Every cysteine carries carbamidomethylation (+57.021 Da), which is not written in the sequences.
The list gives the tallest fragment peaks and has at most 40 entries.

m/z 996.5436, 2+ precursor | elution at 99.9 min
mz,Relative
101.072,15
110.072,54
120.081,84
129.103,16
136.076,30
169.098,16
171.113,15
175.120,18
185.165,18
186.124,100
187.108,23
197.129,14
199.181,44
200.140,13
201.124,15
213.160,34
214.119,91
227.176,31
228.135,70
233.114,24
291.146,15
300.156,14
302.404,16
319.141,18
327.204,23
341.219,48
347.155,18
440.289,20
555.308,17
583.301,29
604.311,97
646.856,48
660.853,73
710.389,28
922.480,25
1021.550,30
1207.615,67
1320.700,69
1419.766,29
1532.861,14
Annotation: 233.114 -> y2+ | 347.155 -> y3+ | 583.301 -> b5+ | 922.480 -> b8+ | 1021.550 -> b9+ | 1207.615 -> b11+ | 604.311 -> b11++ | 1320.700 -> b12+ | 660.853 -> b12++ | 1419.766 -> b13+ | 710.389 -> b13++ | 1532.861 -> b14+ | 555.308 -> a5+ | 171.113 -> int(GL) | 185.165 -> int(LV-CO) | 186.124 -> int(NV-CO) | 199.181 -> int(LI-CO) | 200.140 -> int(LN-CO) | 213.160 -> int(LV) | 214.119 -> int(NV) | 227.176 -> int(LI) | 228.135 -> int(LN) | 300.156 -> int(EGL) | 327.204 -> int(INV) | 341.219 -> int(LIN) | 440.289 -> int(VLIN) | 110.072 -> imm H | 120.081 -> imm F
Candidate: FALNHPELVEGLVLINVD (prob. 99%)
Elemental formula: C92H146N22O27; Share of listed intensity explained: 83%; Bond coverage: 9 of 17; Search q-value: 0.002; Source protein: Protein NDRG3 (NDRG3, Q9UGV2); Location: 147-164; Organism: Homo sapiens; Cleavage: one end was not made by the enzyme; Order not fixed by the main ion series: F1-H5, P6-L8, E10-G11, V17-D18

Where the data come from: Taxon: Homo sapiens. Recorded for this sample: strain: U2OS; material: cells; treatment: MG132 (proteasome inhibitor); dose: 10 µM; time: 4 h; medium: DMEM with 10% fetal bovine serum; extract: diGly (K-ε-GG) antibody enrichment; fraction: pool P1. Peptides were produced with trypsin as the protease. MS/MS on Q Exactive, fragmentation by HCD.